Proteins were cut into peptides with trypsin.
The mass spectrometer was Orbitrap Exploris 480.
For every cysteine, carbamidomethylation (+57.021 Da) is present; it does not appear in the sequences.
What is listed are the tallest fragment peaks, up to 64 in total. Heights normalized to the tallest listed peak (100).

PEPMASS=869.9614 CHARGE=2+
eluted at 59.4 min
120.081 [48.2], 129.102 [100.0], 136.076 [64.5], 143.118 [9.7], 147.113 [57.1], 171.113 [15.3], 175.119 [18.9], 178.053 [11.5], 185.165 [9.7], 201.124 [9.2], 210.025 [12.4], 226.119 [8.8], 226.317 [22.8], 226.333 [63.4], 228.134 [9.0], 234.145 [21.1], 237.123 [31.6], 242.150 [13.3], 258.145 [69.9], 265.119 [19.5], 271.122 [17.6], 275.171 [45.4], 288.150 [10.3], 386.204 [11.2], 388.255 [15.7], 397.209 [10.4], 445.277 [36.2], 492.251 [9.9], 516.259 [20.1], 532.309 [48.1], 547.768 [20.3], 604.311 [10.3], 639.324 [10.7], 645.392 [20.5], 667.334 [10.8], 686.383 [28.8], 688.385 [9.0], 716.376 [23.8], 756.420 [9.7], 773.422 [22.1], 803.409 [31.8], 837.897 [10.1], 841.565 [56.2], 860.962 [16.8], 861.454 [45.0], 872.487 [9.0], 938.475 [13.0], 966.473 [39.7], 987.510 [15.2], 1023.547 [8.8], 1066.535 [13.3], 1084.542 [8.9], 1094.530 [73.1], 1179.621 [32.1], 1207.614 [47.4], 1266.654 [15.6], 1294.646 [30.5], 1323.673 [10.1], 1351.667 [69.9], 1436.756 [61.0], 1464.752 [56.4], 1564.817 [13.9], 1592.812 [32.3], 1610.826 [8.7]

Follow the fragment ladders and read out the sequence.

At charge 2+, a precursor m/z of 869.9614 gives a neutral mass of 1737.908 Da.

y series, reading in from the C-terminus, initial value water plus a proton (19.018):
y1 147.113: +128.095 = K
y2 275.171: +128.058 = Q
y3 388.255: +113.084 = L/I
y4 445.277: +57.022 = G
y5 532.309: +87.032 = S
y6 645.392: +113.083 = L/I
y 1023.547: +378.155 = unidentified residues
Between the last y ion and the whole peptide (MH+): 715.37 = unidentified residues

b series, N-terminal residue first, counted from a proton (1.007):
b2 288.150: +287.143 = possibly M + R, or T + W (order not shown)
b4 516.259: +228.109 = possibly D + L/I, or E + V, or M + P (order not shown)
b6 716.376: +200.117 = possibly L/I + S, or T + V (order not shown)
b7 803.409: +87.033 = S
b8 966.473: +163.064 = Y
b9 1094.530: +128.057 = Q
b10 1207.614: +113.084 = L/I
b11 1294.646: +87.032 = S
b12 1351.667: +57.021 = G
b13 1464.752: +113.085 = L/I
b14 1592.812: +128.060 = Q
Taking water and the last b ion from MH+ leaves 128.09 = K

These singly charged ions give only part of the sequence: {287.143}{228.109}{200.117}SYQLSGLQK. L is written for L/I.

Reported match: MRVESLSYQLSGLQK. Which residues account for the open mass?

287.143 Da is MR, whose residues add up to 287.142.
228.109 Da is VE, whose residues add up to 228.111.
200.117 Da is SL, whose residues add up to 200.116.
Whole peptide: calculated 1737.908 Da, measured 1737.908.

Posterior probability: 99%
Fragment matches:
147.113 y1
275.171 y2
388.255 y3
445.277 y4
532.309 y5
645.392 y6
1023.547 y9
288.150 b2
516.259 b4
716.376 b6
803.409 b7
966.473 b8
1094.530 b9
547.768 b9(2+)
1207.614 b10
604.311 b10(2+)
1294.646 b11
1351.667 b12
1464.752 b13
1592.812 b14
129.102 y1-H2O
258.145 y2-NH3
756.420 y7-NH3
271.122 b2-NH3
667.334 b12-H2O(2+)
688.385 a6
938.475 a8
1066.535 a9
1179.621 a10
1266.654 a11
1323.673 a12
1436.756 a13
1564.817 a14
860.962 prec-H2O(2+)
861.454 prec-NH3(2+)
143.118 int(GL-CO)
171.113 int(GL)
201.124 int(SL)
242.150 int(QL)
386.204 int(QLSG)
136.076 imm. Y